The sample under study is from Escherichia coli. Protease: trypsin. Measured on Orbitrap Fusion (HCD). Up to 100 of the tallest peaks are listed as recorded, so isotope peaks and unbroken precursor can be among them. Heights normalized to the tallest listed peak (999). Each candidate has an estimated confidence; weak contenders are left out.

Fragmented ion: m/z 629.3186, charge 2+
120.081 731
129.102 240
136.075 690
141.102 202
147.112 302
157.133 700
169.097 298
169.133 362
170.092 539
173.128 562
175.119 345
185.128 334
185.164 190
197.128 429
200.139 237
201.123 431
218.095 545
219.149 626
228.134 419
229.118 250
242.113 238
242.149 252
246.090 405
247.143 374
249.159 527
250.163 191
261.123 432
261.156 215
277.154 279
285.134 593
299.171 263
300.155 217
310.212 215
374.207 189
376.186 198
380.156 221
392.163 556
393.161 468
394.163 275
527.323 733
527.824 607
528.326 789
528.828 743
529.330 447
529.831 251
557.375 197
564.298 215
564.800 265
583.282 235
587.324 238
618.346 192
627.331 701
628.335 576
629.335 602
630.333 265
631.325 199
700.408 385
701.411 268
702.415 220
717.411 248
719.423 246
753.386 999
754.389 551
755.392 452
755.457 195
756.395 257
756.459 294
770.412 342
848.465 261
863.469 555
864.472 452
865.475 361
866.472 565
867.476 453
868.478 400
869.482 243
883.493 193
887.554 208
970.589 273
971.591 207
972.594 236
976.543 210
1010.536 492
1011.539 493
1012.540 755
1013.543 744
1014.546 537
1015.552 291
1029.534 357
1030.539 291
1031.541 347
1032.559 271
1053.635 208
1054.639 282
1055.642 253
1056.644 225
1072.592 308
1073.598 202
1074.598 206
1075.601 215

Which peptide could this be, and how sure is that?
1. MPYIGLTGSYR (0.99)

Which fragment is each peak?
- imm(Y), 136.075
- y1, 175.119
- b3, 392.163
- y5, 583.282
- y7, 753.386
- y7 isotope, 754.389
- y7 2nd isotope, 755.392
- y7 3rd isotope, 756.395
- y8-H2O, 848.465
- y8, 866.472
- y8 isotope, 867.476
- y8 2nd isotope, 868.478
- y8 3rd isotope, 869.482
- y9, 1029.534
- y9 isotope, 1030.539
- y9 2nd isotope, 1031.541

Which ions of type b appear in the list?
b3.